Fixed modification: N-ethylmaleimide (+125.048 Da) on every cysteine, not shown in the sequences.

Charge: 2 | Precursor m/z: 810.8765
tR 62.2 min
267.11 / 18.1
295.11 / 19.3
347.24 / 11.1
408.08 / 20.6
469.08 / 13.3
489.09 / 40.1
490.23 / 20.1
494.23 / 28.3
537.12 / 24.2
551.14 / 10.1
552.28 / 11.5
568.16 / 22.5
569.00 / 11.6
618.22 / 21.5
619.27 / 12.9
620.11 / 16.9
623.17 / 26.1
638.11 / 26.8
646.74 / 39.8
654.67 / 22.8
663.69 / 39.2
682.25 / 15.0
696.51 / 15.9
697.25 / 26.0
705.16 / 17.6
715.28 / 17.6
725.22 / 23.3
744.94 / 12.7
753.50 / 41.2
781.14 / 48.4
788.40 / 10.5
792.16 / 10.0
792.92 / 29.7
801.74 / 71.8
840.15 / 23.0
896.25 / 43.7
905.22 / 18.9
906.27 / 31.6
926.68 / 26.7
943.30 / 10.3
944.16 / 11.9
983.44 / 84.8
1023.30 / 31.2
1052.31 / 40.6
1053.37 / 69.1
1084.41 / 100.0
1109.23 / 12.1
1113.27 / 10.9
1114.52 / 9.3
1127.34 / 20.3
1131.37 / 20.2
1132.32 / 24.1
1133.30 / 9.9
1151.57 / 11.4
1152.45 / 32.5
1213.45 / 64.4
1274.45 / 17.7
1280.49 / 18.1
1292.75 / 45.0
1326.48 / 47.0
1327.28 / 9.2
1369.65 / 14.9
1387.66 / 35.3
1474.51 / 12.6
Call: MYLETSDGTEFISK, probability 0.99
Chemical formula: C71H109N15O26S
Monoisotopic mass: 1619.7389 Da
Precursor error: -0.3 ppm
Matched intensity: 51%
Bonds covered: 11 of 13
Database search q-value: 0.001
Precursor neutral mass: 1619.738 Da
Peptide ends: one end was not made by the enzyme
Residues the ladder does not order: M1-Y2, G8-T9
What each peak is: {"347.24": "y_3", "494.23": "y_4", "623.17": "y_5", "781.14": "y_7", "896.25": "y_8", "983.44": "y_9", "1084.41": "y_10", "1213.45": "y_11", "1326.48": "y_12", "663.69": "y_12^2+", "295.11": "b_2", "408.08": "b_3", "537.12": "b_4", "638.11": "b_5", "725.22": "b_6", "840.15": "b_7", "1127.34": "b_10", "1274.45": "b_11", "1387.66": "b_12", "1474.51": "b_13", "620.11": "b_5-H2O", "1109.23": "b_10-H2O", "267.11": "a_2", "697.25": "a_6", "801.74": "precursor-H2O^2+"}

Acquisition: For digestion, trypsin was used. Acquisition details: instrument Orbitrap Fusion Lumos, fragmentation CID. Fragment masses are of low resolution, good to about 0.5 m/z.